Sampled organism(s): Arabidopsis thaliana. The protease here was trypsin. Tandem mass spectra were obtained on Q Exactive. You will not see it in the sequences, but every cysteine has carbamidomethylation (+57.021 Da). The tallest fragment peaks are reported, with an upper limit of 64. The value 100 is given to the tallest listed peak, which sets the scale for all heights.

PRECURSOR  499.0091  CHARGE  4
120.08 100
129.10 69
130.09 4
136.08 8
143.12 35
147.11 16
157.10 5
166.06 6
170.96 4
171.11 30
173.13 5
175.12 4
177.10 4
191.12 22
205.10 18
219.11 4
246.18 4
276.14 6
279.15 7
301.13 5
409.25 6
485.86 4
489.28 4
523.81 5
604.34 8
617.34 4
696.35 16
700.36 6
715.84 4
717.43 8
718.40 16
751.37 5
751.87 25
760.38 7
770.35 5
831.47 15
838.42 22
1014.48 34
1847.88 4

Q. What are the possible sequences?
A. VAFGVQDDDSKLTAHYVK [99%]

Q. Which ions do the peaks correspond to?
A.
mz,ion
120.08,imm F
129.10,y1-H2O
130.09,y1-NH3
136.08,imm Y
143.12,a2
147.11,y1
157.10,int. GV
171.11,b2
177.10,int. FG-CO
191.12,int. AF-CO
205.10,int. FG
219.11,int. AF
246.18,y2
276.14,int. AFG
301.13,int. HY
409.25,y3
523.81,y9++
617.34,y5
696.35,y12++
715.84,b14-NH3++
718.40,y6
751.37,y13-H2O++
751.87,y13-NH3++
760.38,y13++
831.47,y7
838.42,y15++

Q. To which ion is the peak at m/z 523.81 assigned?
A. The peak at m/z 523.81 is y9++: the last 9 residues (SKLTAHYVK), charge 2+.

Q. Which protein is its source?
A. Fasciclin-like arabinogalactan protein 2 (FLA2, Q9SU13), residues 139 to 156; number of other genes with the same peptide: 3.